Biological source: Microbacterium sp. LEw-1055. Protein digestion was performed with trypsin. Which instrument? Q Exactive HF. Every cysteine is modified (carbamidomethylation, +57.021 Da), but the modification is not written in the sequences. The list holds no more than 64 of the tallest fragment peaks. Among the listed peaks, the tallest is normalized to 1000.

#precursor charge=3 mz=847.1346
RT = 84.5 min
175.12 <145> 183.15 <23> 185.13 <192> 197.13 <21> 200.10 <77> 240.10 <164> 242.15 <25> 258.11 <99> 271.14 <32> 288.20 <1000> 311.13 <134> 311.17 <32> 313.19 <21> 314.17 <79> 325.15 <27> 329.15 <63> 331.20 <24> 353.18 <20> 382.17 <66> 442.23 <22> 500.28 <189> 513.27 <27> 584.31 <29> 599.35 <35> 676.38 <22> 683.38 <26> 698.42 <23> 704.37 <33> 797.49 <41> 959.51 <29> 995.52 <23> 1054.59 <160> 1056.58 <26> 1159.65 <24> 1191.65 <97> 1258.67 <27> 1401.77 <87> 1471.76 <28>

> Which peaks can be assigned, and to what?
[(175.12, "y1 +R"), (288.20, "y2 +L"), (500.28, "y4 +PD"), (599.35, "y5 +V"), (698.42, "y6 +V"), (797.49, "y7 +V"), (1054.59, "y10 +GAE"), (1191.65, "y11 +H"), (1401.77, "y13 +PL"), (185.13, "b2 +AL"), (314.17, "b3 +E"), (442.23, "b4 +Q"), (513.27, "b5 +A"), (584.31, "b6 +A"), (683.38, "b7 +V"), (197.13, "int. VP"), (200.10, "int. QA"), (240.10, "int. EQ-H2O"), (242.15, "int. AAV"), (258.11, "int. EQ"), (271.14, "int. QAA"), (311.13, "int. EQA-H2O"), (329.15, "int. EQA"), (353.18, "int. GPTP")]

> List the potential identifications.
ALEQAAVVTGPTPLHGAEVVVPDLR (0.99)

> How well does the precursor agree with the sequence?
Calc. m/z 847.1341, error +0.5 ppm.